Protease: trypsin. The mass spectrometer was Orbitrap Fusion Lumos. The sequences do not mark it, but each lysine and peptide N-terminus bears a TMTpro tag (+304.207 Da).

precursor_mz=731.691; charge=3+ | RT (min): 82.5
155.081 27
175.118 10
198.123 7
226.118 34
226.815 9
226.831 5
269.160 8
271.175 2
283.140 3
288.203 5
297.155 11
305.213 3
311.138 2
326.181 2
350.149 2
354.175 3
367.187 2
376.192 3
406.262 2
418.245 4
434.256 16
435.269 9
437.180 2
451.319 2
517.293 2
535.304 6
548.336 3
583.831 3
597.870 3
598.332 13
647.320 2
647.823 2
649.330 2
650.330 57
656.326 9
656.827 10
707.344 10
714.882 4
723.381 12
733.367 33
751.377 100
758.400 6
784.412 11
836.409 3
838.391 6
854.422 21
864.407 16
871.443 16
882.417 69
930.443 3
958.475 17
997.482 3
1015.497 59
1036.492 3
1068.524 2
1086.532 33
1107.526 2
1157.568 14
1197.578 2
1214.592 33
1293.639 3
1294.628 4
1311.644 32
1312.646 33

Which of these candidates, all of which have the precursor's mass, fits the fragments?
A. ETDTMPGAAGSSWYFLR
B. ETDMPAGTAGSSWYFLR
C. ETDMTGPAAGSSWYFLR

A, which is ETDTMPGAAGSSWYFLR.

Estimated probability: 0.99
Annotation: 155.081 -> int. PG, 175.118 -> y1+, 226.118 -> int. PGA, 271.175 -> y2-NH3+, 288.203 -> y2+, 297.155 -> int. PGAA, 305.213 -> tag ion, 311.138 -> int. YF, 350.149 -> int. WY, 354.175 -> int. PGAAG, 406.262 -> a1+, 418.245 -> y3-NH3+, 434.256 -> b1+, 435.269 -> y3+, 437.180 -> int. SWY, 517.293 -> b2-H2O+, 535.304 -> b2+, 598.332 -> y4+, 647.320 -> y12-H2O++, 647.823 -> y12-H2O++ isotope, 650.330 -> b3+, 656.326 -> y12++, 656.827 -> y12++ isotope, 723.381 -> a4+, 733.367 -> b4-H2O+, 751.377 -> b4+, 784.412 -> y5+, 854.422 -> y6-NH3+, 864.407 -> b5-H2O+, 871.443 -> y6+, 882.417 -> b5+, 958.475 -> y7+, 997.482 -> y8-H2O+, 1015.497 -> y8+, 1036.492 -> b7+, 1068.524 -> y9-H2O+, 1086.532 -> y9+, 1107.526 -> b8+, 1157.568 -> y10+, 1214.592 -> y11+, 1293.639 -> y12-H2O+, 1294.628 -> y12-NH3+, 1311.644 -> y12+, 1312.646 -> y12+ isotope